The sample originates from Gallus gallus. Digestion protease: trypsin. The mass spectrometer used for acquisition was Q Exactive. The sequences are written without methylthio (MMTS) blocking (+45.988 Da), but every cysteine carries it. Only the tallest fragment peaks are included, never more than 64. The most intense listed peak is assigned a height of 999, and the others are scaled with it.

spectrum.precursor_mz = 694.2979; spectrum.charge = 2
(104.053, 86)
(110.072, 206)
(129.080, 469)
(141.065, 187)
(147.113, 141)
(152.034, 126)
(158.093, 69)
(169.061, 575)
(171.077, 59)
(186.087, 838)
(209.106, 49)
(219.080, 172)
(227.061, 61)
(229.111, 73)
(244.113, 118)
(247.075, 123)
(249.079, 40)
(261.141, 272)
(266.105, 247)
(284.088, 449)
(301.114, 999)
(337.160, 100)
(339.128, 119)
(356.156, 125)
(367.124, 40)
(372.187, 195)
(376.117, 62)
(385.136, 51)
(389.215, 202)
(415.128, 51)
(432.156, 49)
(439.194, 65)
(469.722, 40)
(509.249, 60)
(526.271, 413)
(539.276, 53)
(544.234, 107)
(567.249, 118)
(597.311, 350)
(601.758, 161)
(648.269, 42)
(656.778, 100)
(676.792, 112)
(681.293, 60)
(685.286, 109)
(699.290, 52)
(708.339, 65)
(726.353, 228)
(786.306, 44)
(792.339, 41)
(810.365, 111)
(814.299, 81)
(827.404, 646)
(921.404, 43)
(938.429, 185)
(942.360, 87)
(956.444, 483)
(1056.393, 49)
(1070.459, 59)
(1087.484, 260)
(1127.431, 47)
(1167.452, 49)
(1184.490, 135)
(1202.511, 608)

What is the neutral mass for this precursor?
The calculation (m/z − 1.00728) × 2 returns 1386.581 Da.

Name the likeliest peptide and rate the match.
GQDMETEAHQNK (99%)

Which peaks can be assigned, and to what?
immonium M 104.05 | immonium H 110.07 | y1 147.11 | a2 158.09 | b2-NH3 169.06 | b2 186.09 | DM-CO internal 219.08 | DM internal 247.08 | b3-NH3 284.09 | b3 301.11 | AHQ internal 337.16 | y3-NH3 372.19 | DME internal 376.12 | y3 389.22 | b4-NH3 415.13 | b4 432.16 | TEAH internal 439.19 | y8-H2O(2+) 469.72 | y4-NH3 509.25 | y4 526.27 | y5 597.31 | y10(2+) 601.76 | y11-H2O(2+) 656.78 | y6-H2O 708.34 | y6 726.35 | y7 827.40 | y8-H2O 938.43 | y8 956.44 | y9-NH3 1070.46 | y9 1087.48 | y10-H2O 1184.49 | y10 1202.51

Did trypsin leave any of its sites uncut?
None present.